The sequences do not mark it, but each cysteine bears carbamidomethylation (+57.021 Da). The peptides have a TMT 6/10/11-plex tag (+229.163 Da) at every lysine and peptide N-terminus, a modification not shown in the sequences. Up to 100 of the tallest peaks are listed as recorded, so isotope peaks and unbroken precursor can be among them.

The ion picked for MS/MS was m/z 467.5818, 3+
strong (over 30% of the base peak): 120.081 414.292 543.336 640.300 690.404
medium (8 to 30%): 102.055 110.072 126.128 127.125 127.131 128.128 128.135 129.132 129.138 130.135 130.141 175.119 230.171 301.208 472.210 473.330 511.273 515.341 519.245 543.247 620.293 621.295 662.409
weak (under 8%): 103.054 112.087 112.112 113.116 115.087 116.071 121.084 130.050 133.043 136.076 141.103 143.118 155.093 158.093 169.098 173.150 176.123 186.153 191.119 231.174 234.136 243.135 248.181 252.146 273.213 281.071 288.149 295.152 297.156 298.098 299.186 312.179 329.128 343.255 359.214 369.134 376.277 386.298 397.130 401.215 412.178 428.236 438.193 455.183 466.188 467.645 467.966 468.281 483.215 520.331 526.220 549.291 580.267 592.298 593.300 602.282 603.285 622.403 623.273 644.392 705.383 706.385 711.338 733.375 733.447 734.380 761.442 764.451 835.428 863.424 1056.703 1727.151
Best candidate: ALEFAPACHR
Confidence: 99%
Runners-up: n/a
Modifications: only the fixed ones | Molecular formula: C59[13C]4H98N17[15N]O16S | Error: +0.2 ppm | Explained intensity: 80% | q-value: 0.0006 | Protein match: DnaJ homolog subfamily C member 7 (DNAJC7, Q99615) | Organism: Homo sapiens | Observed mass: 1399.724 Da | Residues whose order the peaks leave open: none
Ions assigned: y1 (175.12), y2 (312.18), y3 (472.21), y4 (543.25), y5 (640.30), y6 (711.34), b1 (301.21), b2 (414.29), b3 (543.34), b4 (690.40), b5 (761.44), y1-NH3 (158.09), y2-NH3 (295.15), y3-NH3 (455.18), y4-NH3 (526.22), y5-NH3 (623.27), a1 (273.21), a2 (386.30), a3 (515.34), a4 (662.41), a5 (733.45), AP-CO internal (141.10), AP internal (169.10), LE internal (243.14), CH internal (298.10), PAC internal (329.13), ACH internal (369.13), PACH internal (466.19), E immonium (102.06), H immonium (110.07), R-NH3 immonium (112.09), F immonium (120.08), C(cam) immonium (133.04), intact tag (230.17), tag reporter (126.13), tag reporter (127.13), tag reporter (127.13), tag reporter (128.13), tag reporter (128.14), tag reporter (129.13), tag reporter (129.14), tag reporter (130.14), tag reporter (130.14), F immonium isotope (121.08), y1 isotope (176.12), intact tag isotope (231.17)

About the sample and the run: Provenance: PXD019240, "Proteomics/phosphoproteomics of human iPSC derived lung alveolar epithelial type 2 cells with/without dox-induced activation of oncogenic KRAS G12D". Organism(s): Homo sapiens. Recorded for this sample: strain: iPSC line with NKX2-1 GFP and SFTPC tdTomato reporters; material: iPSC-derived alveolar epithelial type 2 cells; genotype: doxycycline-inducible KRAS G12D in AAVS1; extract: whole proteome; tmt mix: doxycycline vs vehicle. The peptides result from digestion with trypsin. Instrument | Q Exactive HF-X. Note that fragments of known charge are reported as if singly charged.